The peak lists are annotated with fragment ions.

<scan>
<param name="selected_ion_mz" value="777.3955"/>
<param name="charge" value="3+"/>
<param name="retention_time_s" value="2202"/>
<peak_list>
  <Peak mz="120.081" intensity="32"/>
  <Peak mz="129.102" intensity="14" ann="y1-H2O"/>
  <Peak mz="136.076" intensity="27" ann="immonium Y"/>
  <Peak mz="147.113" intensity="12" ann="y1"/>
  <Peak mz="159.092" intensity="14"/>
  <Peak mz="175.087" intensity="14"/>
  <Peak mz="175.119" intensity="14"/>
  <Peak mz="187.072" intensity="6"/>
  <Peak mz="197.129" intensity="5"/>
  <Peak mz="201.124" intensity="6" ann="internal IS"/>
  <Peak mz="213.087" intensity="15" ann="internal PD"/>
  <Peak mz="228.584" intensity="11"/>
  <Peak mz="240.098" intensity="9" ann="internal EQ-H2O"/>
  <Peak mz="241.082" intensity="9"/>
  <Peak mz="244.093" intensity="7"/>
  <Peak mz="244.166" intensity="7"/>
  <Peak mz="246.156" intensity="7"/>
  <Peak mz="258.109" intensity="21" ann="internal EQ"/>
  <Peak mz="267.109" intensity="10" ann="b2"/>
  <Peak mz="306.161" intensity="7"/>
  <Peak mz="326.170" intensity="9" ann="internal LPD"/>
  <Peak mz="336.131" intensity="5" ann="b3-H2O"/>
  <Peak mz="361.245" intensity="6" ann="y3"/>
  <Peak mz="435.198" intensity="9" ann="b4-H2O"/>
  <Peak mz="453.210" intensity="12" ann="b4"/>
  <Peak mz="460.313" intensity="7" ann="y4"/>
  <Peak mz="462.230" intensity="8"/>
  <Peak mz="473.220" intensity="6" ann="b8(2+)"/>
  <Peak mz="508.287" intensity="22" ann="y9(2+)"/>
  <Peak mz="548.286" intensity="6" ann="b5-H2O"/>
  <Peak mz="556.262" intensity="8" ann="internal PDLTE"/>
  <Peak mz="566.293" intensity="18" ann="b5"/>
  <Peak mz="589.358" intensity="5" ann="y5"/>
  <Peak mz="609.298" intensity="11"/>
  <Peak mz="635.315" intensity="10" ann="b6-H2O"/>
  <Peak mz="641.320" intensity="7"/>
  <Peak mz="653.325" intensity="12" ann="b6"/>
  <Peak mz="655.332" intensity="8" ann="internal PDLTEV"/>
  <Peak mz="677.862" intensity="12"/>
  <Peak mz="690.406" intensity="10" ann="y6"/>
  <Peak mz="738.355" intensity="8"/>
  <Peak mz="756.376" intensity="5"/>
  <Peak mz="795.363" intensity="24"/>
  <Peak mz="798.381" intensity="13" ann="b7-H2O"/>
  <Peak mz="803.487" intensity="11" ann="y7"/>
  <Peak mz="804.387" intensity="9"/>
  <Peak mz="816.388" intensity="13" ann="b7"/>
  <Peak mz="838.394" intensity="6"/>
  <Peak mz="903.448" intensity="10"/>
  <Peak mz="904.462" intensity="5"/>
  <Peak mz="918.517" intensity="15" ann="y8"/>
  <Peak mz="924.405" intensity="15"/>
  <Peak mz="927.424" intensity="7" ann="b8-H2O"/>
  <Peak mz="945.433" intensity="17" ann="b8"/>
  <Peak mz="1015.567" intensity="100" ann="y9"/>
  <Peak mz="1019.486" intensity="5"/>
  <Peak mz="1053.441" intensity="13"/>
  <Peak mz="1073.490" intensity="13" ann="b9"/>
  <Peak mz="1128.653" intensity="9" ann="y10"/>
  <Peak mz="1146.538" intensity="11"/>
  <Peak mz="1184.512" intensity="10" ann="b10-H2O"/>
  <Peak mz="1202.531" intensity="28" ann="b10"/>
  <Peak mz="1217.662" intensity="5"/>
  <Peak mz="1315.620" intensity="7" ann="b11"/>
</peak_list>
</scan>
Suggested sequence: EHSVISYEQELPDLTEVTLK (99%)
Modified residues: none; Chemical formula: C103H164N24O37; Matched intensity: 64%; Cleavages seen: 16 of 19; Protein: Centrosome-associated protein ALMS1 (ALMS1, Q8TCU4); Location: 1855-1874; Organism: Homo sapiens; Stretches of unproven order: E1-H2, S3-V4, T18-L19

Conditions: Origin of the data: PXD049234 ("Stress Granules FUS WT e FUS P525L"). Organism of origin: Homo sapiens. Recorded for this sample: material: stress granule immunoprecipitate; genotype: FUS wild type; treatment: anti-GFP pull-down (GFP-G3BP1); stress: sodium arsenite 0.5 mM. Proteolysis: trypsin. Precursors were fragmented using HCD; instrument: Orbitrap Exploris 480.